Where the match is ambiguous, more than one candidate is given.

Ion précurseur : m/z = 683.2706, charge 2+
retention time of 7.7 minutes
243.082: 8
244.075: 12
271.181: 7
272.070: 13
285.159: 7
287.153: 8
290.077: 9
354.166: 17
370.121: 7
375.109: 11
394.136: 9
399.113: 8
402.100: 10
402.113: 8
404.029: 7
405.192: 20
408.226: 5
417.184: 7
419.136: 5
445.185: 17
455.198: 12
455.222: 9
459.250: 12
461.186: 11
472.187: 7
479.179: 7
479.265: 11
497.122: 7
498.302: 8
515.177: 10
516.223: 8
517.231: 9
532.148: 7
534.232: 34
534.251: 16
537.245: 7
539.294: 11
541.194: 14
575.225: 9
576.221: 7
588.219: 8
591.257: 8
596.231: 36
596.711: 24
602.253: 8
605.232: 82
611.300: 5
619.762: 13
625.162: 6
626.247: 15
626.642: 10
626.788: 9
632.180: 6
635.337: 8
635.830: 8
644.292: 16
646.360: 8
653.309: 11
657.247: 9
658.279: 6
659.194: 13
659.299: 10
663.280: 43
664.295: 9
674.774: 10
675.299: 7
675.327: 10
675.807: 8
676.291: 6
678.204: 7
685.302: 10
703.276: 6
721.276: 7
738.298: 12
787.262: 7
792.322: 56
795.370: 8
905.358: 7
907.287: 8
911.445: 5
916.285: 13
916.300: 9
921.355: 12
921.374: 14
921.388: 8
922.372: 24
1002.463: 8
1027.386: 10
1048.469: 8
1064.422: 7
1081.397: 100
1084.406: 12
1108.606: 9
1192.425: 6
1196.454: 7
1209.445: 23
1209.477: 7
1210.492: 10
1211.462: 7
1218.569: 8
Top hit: GVQC(cam)EEEEEEK
Estimated probability: 0.99
Calculated mass: 1364.5402 Da; Error: -9.9 ppm; Bonds covered: 7 of 10
Ion assignments: y8 = 1081.397 | y9(2+) = 605.232 | y6 = 792.322 | y5 = 663.280 | y9-H2O(2+) = 596.231 | y4 = 534.232 | y9-NH3(2+) = 596.711 | y9 = 1209.445 | y3 = 405.192 | b4 = 445.185 | y8(2+) = 541.194 | y7 = 921.374 | internal-C(cam)E-H2O = 272.070 | y7(2+) = 461.186 | p-NH3(2+) = 674.774 | internal-C(cam)E = 290.077 | y4-H2O = 516.223 | b3 = 285.159 | y9-NH3 = 1192.425 | b6 = 703.276

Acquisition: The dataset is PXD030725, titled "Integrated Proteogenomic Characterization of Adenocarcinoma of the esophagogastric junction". Sample organism: Homo sapiens. Sample details: material: esophagogastric junction tissue. Proteins were subjected to digestion with trypsin. Spectrometer: autoflex.